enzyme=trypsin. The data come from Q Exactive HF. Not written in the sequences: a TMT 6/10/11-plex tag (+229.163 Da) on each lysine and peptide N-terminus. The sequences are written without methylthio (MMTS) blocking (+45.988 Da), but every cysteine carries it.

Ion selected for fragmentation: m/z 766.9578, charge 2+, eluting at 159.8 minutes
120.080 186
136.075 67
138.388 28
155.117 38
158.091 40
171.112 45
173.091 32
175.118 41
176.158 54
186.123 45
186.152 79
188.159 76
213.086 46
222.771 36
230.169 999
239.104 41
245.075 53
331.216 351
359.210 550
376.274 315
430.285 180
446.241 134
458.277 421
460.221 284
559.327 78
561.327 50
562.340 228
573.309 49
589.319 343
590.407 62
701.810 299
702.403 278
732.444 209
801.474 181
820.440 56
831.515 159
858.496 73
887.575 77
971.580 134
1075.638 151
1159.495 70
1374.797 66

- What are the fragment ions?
  internal-GI = 171.112, cleaved tag = 230.169, a1 = 331.216, b1 = 359.210, y1 = 376.274, a2 = 430.285, b2 = 458.277, a3 = 561.327, y3 = 562.340, b3 = 589.319, b4 = 702.403, y5 = 732.444, b5 = 801.474, y6 = 831.515, b6 = 858.496, b7 = 971.580, y8 = 1075.638

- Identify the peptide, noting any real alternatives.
  EVMIVGIGEK - 99%

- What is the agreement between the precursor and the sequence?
  The theoretical m/z is 766.9597, which gives an error of -2.5 ppm.

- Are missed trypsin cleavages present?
  No, none.